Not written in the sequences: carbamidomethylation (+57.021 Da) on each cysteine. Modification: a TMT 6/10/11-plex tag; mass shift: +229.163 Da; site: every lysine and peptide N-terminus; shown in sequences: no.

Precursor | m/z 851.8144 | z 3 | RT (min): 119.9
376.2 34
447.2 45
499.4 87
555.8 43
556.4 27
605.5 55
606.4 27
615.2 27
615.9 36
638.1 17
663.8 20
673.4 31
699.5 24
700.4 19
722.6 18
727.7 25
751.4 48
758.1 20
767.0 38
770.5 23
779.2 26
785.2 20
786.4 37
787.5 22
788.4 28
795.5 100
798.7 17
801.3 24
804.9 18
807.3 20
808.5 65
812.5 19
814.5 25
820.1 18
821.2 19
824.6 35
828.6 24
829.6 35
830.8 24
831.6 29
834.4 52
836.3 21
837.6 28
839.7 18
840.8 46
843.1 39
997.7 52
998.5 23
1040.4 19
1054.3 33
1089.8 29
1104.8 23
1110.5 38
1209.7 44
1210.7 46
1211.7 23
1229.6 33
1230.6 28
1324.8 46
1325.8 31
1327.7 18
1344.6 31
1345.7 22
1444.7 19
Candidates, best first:
  QLEVINAIVDPSGSLDLLTGNR [90%]
Modifications: only the fixed ones; Theoretical neutral mass: 2552.4013 Da; Explained intensity: 39%; Backbone bonds with an ion: 12 of 21; Protein's organism: Homo sapiens; Residues the ladder does not order: Q1-V4, P11-L15, G20-R22
Peaks accounted for:
376.2 34 n/a
447.2 45 y4
499.4 87 n/a
555.8 43 n/a
556.4 27 n/a
605.5 55 n/a
606.4 27 n/a
615.2 27 y12++
615.9 36 n/a
638.1 17 n/a
663.8 20 y13-H2O++
673.4 31 y6
699.5 24 b4
700.4 19 n/a
722.6 18 y14++
727.7 25 n/a
751.4 48 n/a
758.1 20 n/a
767.0 38 n/a
770.5 23 n/a
779.2 26 y15++
785.2 20 n/a
786.4 37 n/a
787.5 22 n/a
788.4 28 y7
795.5 100 b5-NH3
798.7 17 n/a
801.3 24 n/a
804.9 18 n/a
807.3 20 n/a
808.5 65 n/a
812.5 19 b5
814.5 25 y16++
820.1 18 n/a
821.2 19 n/a
824.6 35 n/a
828.6 24 n/a
829.6 35 n/a
830.8 24 n/a
831.6 29 n/a
834.4 52 n/a
836.3 21 n/a
837.6 28 n/a
839.7 18 n/a
840.8 46 n/a
843.1 39 n/a
997.7 52 b17++
998.5 23 n/a
1040.4 19 n/a
1054.3 33 b18++
1089.8 29 y21-H2O++
1104.8 23 b19++
1110.5 38 b8
1209.7 44 b9
1210.7 46 n/a
1211.7 23 n/a
1229.6 33 y12
1230.6 28 y12 isotope
1324.8 46 b10
1325.8 31 b10 isotope
1327.7 18 y13-NH3
1344.6 31 y13
1345.7 22 y13 isotope
1444.7 19 n/a

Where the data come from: The sample was prepared from Homo sapiens. Proteolytic enzyme: trypsin. Tandem mass spectra were obtained on Orbitrap Fusion Lumos by means of CID fragmentation. Fragment m/z values are accurate only to about 0.5.